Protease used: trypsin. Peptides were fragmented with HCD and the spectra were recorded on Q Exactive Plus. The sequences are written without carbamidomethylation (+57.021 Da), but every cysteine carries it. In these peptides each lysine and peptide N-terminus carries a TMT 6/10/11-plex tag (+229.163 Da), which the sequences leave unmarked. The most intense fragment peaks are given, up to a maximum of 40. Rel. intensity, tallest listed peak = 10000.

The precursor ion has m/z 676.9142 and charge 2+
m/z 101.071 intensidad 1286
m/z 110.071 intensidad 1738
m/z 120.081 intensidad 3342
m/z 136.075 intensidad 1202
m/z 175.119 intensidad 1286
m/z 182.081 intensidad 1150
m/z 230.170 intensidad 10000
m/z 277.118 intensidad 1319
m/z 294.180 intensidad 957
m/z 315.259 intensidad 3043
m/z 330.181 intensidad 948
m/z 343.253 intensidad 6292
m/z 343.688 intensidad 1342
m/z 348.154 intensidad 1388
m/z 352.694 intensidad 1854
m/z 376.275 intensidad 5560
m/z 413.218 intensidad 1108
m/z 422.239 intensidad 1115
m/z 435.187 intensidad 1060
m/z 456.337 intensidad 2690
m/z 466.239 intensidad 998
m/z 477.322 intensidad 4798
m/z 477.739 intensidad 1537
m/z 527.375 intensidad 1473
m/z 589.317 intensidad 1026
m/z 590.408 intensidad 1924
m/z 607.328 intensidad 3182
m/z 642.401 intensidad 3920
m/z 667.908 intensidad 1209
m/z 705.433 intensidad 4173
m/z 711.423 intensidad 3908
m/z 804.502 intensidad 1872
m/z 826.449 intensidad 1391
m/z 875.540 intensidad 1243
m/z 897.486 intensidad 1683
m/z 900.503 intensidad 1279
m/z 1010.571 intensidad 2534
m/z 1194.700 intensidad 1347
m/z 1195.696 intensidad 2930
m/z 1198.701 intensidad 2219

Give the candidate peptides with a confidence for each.
ILADSFTK
Confidence: high

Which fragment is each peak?
120.081 is Imm-F; 230.170 is cleaved tag; 315.259 is a1; 343.253 is b1; 376.275 is y1; 456.337 is b2; 477.322 is y2; 527.375 is b3; 642.401 is b4; 667.908 is prec-H2O^2; 711.423 is y4; 826.449 is y5; 897.486 is y6; 1010.571 is y7

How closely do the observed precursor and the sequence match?
The expected m/z is 676.9131, making the error +1.6 ppm.

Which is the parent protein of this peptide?
Uncharacterized protein (E8L03_16345, A0ABX6NL89), residues 125 to 132.

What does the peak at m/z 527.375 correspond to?
m/z 527.375: b3, the first 3 residues (ILA), charge 1+.